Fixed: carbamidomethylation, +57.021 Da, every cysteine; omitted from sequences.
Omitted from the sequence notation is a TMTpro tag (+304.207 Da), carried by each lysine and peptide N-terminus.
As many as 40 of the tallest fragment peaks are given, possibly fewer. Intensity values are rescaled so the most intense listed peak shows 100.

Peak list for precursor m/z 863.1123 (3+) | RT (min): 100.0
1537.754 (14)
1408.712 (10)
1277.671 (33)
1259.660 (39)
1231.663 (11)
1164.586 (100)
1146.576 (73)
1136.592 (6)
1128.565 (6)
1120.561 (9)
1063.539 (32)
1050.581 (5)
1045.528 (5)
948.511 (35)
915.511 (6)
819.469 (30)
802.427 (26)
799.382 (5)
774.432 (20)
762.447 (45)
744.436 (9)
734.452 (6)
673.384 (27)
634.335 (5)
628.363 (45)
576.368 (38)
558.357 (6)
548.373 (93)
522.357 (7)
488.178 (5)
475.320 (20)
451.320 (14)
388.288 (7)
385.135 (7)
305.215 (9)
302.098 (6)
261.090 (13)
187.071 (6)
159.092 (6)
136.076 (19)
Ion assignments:
451.320 → y1 +K
548.373 → y2 +P
774.432 → y4 +EN[Ammonia-loss]
1050.581 → y6 +YL
475.320 → b2 +GI
576.368 → b3 +T
762.447 → b4 +W
819.469 → b5 +G
948.511 → b6 +E
1063.539 → b7 +D
1164.586 → b8 +T
1277.671 → b9 +L
1408.712 → b10 +M
1537.754 → b11 +E
628.363 → y3-NH3
558.357 → b3-H2O
744.436 → b4-H2O
1045.528 → b7-H2O
1146.576 → b8-H2O
1259.660 → b9-H2O
734.452 → a4
1136.592 → a8
187.071 → internal GE
261.090 → internal ME
302.098 → internal GED
488.178 → internal WGED
136.076 → Imm-Y
159.092 → Imm-W
305.215 → intact tag
Best match: GITWGEDTLMEYLEN[Ammonia-loss]PK
Match confidence: 0.75
Lower-ranked matches: none of these - 0.25
Observed mass: 2586.315 Da

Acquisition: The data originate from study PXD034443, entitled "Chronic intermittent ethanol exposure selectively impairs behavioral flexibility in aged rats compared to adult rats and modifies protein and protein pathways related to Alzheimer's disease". This one is from Rattus norvegicus. Recorded for this sample: material: hippocampus; time: aged (70 weeks old at start); tmt mix: ethanol gavage and water gavage rats; fraction: 1. enzyme=trypsin. Instrument | Q Exactive HF.